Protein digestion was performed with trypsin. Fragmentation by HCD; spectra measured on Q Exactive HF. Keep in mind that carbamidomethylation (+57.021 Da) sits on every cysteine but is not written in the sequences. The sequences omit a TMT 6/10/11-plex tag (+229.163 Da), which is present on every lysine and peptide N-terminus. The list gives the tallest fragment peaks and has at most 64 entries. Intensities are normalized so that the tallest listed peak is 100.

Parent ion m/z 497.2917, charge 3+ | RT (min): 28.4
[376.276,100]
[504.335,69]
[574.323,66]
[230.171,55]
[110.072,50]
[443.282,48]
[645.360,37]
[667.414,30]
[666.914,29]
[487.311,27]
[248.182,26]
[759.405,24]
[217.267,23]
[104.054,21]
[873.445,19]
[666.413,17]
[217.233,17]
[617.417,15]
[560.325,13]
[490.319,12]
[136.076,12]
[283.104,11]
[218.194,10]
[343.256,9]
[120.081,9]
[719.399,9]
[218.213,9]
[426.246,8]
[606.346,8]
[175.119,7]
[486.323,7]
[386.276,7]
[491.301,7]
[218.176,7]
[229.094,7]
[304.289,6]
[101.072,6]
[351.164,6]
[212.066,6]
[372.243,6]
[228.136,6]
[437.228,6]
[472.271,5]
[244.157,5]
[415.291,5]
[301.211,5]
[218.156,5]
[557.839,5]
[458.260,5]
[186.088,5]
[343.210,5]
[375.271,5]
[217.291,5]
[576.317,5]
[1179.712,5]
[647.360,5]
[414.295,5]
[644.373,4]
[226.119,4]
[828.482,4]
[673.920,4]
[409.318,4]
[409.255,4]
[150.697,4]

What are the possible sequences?
AAAMANNLQK
Probability: 0.99

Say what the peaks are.
101.07: imm. Q
104.05: imm. M
186.09: internal-AN
228.14: internal-NL
229.09: internal-NN
230.17: tag ion
244.16: y2-NH3²⁺
301.21: b1
372.24: b2
376.28: y1
415.29: a3
443.28: b3
486.32: y2-H2O
487.31: y2-NH3
504.34: y2
574.32: b4
617.42: y3
645.36: b5
759.41: b6
828.48: y5-NH3
873.45: b7

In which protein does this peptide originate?
RNA-binding protein 39 (Rbm39, Q5BJP4), residues 235 to 244.